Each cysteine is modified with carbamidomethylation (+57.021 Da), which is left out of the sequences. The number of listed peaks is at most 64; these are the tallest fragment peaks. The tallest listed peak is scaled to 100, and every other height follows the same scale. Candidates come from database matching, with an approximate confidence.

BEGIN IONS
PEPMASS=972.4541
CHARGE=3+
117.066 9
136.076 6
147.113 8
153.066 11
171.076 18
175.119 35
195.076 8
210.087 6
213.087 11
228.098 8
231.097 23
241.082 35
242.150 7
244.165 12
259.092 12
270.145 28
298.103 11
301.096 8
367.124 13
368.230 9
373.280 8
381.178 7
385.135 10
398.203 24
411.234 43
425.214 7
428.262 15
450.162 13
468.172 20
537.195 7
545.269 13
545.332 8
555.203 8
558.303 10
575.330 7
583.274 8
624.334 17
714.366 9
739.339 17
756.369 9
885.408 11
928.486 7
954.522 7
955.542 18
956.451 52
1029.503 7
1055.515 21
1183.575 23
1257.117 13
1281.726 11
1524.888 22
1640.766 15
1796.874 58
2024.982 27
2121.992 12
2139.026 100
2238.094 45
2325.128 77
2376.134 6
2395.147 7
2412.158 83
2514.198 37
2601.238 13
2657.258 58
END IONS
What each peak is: y_1 +R 175.119; y_3 +YS 425.214; y_5 +W(+31.99)I 756.369; y_6 +E 885.408; y_7 +A 956.451; y_8 +V 1055.515; y_9 +Q 1183.575; y_13 1640.766; y_14 +R 1796.874; y_16 +ID 2024.982; y_17 +N 2139.026; y_18 +V 2238.094; y_19 +S 2325.128; y_20 +S 2412.158; y_21++ +T 1257.117; y_23 +GS 2657.258; b_2 +EE 259.092; y_5-NH3 739.339; y_17-NH3 2121.992; y_20-NH3 2395.147; b_2-H2O 241.082; b_3-H2O 298.103; b_4-H2O 385.135; a_2 231.097; immonium Y 136.076
Peptide call: EEGSTSSVNIDRPCTVQVAEW(+31.99)IYSR
Estimated confidence: 0.90
Not ruled out: none found
Modifications: dioxidation on W21; Molecular formula: C122H191N35O46S; Calculated mass: 2914.3403 Da; Precursor error: +0.1 ppm; Bonds covered: 16 of 24; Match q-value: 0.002; Neutral mass: 2914.340 Da

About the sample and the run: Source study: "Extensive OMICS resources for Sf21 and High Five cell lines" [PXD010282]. Species listed for the study: Spodoptera frugiperda and Trichoplusia ni. Experimental condition: strain: Sf21; material: cells; extract: tryptic peptides, high pH reversed-phase prefractionated; method: MaxQuant Andromeda peak list, HCD FTMS. The proteins underwent trypsin digestion. The software merged each recognised isotope cluster into one peak at charge 1.